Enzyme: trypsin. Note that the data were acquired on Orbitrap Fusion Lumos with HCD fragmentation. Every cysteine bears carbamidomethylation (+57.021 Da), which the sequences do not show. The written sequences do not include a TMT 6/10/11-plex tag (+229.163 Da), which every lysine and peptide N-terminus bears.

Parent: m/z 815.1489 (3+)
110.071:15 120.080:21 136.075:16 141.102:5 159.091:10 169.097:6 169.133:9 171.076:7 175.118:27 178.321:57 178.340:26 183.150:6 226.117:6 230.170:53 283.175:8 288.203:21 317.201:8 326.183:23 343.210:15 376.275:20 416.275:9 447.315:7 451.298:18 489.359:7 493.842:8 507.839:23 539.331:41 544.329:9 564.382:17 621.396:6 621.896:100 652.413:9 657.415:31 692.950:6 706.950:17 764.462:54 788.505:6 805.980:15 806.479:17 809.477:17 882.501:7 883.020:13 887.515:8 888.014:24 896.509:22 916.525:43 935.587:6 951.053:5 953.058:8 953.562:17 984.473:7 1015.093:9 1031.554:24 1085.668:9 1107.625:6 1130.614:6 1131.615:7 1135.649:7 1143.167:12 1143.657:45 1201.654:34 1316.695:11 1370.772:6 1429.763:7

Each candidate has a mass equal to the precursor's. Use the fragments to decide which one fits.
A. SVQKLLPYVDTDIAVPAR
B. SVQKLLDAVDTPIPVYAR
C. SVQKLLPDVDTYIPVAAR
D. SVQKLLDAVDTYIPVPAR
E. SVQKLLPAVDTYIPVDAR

D, that is, SVQKLLDAVDTYIPVPAR.

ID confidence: 99%
Annotated peaks: 136.075: immonium Y, 141.102: internal-PA-CO, 169.097: internal-PA, 175.118: y(1), 230.170: tag ion, 317.201: b(1), 326.183: y(3)-NH3, 343.210: y(3), 416.275: b(2), 451.298: b(4)++, 507.839: b(5)++, 539.331: y(5), 544.329: b(3), 564.382: b(6)++, 621.896: b(7)++, 652.413: y(6), 657.415: b(8)++, 706.950: b(9)++, 764.462: b(10)++, 805.980: b(11)-H2O++, 806.479: b(11)-NH3++, 809.477: precursor-NH3+++, 887.515: b(12)-H2O++, 896.509: b(12)++, 916.525: y(8), 953.058: b(13)++, 953.562: b(13)++ iso1, 1031.554: y(9), 1130.614: y(10), 1131.615: y(10) iso1, 1201.654: y(11), 1316.695: y(12), 1429.763: y(13)